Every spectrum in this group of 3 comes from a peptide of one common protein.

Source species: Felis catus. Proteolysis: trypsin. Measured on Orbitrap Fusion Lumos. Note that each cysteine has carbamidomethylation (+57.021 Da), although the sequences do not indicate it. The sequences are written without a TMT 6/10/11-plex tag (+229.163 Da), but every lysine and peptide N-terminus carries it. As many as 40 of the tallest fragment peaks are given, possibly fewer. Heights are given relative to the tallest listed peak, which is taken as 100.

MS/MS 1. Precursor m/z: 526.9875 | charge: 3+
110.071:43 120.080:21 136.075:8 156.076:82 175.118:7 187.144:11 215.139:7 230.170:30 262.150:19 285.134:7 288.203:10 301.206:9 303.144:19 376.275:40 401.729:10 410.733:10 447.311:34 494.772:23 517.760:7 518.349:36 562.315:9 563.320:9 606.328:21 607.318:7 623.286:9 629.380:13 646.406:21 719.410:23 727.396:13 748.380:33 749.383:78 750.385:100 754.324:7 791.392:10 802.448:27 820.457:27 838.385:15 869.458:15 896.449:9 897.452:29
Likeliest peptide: TSSTITLQAAK
ID confidence: confident
Ions assigned: 230.170 whole tag; 376.275 y1; 447.311 y2; 518.349 y3; 606.328 b4; 629.380 y4-NH3; 646.406 y4; 719.410 b5; 802.448 b6-H2O; 820.457 b6

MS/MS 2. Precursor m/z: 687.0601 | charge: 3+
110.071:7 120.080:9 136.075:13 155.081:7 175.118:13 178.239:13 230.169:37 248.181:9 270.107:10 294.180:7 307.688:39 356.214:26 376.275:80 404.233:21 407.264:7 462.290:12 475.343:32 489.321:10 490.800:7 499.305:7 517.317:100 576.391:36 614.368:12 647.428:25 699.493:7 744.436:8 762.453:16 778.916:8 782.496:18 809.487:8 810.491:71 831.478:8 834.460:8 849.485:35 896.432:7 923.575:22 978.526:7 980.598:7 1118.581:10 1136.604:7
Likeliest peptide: SSLPPVLGTESDATVK
ID confidence: confident
Ions assigned: 230.169 whole tag; 294.180 internal PPV; 376.275 y1; 404.233 b2; 407.264 internal LPPV; 475.343 y2; 489.321 a3; 499.305 b3-H2O; 517.317 b3; 576.391 y3; 614.368 b4; 647.428 y4; 744.436 y5-H2O; 762.453 y5; 782.496 a6; 810.491 b6; 831.478 y6-H2O; 849.485 y6; 923.575 b7; 978.526 y7; 980.598 b8; 1118.581 y9-H2O; 1136.604 y9

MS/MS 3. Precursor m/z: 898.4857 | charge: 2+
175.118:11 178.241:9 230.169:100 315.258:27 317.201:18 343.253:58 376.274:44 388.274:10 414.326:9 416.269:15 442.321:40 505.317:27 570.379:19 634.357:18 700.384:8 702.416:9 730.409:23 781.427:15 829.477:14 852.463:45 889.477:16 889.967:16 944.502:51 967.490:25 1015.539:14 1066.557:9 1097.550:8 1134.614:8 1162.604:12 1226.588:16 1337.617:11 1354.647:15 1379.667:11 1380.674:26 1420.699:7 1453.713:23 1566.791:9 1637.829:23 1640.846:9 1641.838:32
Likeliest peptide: LVQCVDAFEEK
ID confidence: confident
Ions assigned: 230.169 whole tag; 315.258 a1; 343.253 b1; 376.274 y1; 414.326 a2; 442.321 b2; 505.317 y2; 570.379 b3; 634.357 y3; 702.416 a4; 730.409 b4; 781.427 y4; 829.477 b5; 852.463 y5; 889.477 precursor-H2O²⁺; 889.967 precursor-NH3²⁺; 944.502 b6; 967.490 y6; 1015.539 b7; 1066.557 y7; 1134.614 a8; 1162.604 b8; 1226.588 y8; 1337.617 y9-NH3; 1354.647 y9; 1420.699 b10; 1453.713 y10

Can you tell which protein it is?
Myosin light chain kinase, smooth muscle (MYLK, A0ABI7XV90).